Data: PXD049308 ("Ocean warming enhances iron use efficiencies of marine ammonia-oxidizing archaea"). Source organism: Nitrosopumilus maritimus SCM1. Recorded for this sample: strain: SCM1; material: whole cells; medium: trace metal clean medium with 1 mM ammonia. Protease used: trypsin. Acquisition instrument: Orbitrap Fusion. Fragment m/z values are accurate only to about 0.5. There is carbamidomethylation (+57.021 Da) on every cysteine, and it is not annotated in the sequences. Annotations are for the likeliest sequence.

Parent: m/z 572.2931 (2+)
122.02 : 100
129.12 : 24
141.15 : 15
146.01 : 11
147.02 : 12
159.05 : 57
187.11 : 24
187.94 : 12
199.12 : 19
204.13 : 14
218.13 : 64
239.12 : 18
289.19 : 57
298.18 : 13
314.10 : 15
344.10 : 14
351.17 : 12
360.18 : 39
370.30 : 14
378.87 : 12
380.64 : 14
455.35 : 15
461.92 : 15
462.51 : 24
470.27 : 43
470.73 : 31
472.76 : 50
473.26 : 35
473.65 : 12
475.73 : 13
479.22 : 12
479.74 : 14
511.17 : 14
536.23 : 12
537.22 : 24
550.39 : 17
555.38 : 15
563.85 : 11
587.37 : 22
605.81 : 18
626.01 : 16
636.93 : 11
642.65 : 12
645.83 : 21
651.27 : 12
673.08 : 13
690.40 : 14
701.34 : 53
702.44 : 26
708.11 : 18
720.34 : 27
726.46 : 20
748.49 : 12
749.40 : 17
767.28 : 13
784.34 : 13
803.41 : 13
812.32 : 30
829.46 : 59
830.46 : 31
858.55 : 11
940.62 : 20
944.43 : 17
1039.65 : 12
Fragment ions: 147.02 y1; 218.13 y2; 289.19 y3; 360.18 y4; 473.26 y5; 587.37 y6; 701.34 y7; 351.17 y7^2+; 829.46 y8; 479.22 y9^2+; 187.11 b2; 784.34 b7; 129.12 y1-H2O; 298.18 b3-NH3; 767.28 b7-NH3; 159.05 a2; 702.44 y7 iso1; 830.46 y8 iso1
Candidates:
1. DAQQNNIAAAK, probability 99%
Modifications: none | Elemental formula: C46H78N16O18 | Calculated monoisotopic mass: 1142.5680 Da | Intensity explained: 39% | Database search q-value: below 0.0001 | From protein: Thermosome (Nmar_1577, A9A5Z5) | Position in protein: 26-36 | Organism: Nitrosopumilus maritimus | Neutral mass: 1142.572 Da | Order taken from the database: D1-A2